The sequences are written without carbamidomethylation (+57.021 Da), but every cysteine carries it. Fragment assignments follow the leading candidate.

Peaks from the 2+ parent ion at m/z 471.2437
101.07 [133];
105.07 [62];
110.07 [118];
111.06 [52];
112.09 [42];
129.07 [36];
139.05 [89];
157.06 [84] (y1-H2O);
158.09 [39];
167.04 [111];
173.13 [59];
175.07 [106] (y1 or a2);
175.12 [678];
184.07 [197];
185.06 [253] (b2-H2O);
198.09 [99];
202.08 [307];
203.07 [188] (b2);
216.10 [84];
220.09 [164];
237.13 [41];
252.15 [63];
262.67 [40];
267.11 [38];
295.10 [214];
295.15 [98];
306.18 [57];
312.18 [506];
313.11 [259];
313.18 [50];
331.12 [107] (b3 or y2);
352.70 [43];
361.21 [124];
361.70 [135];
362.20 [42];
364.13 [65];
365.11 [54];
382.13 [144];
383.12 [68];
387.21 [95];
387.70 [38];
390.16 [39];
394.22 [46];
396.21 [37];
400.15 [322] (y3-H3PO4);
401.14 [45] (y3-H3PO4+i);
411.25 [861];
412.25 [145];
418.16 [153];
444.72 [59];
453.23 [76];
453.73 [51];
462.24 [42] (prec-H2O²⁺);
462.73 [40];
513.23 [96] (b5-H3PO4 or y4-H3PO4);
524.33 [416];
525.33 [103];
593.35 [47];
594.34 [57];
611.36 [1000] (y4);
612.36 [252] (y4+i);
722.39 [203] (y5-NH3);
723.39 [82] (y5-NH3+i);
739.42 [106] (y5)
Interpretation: MAKLS[Phospho]RR (0.95)
Modified residues: phosphorylation on S5 | Error: +5.4 ppm

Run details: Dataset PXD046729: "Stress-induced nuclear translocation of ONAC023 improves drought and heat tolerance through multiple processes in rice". Organism(s): Oryza sativa. Sample conditions: strain: Zhonghua 11 (japonica); material: seedlings; extract: anti-FLAG immunoprecipitation, in-gel trypsin digest. Instrument: LTQ Orbitrap Velos. Expect fragment mass errors of up to 0.5 m/z.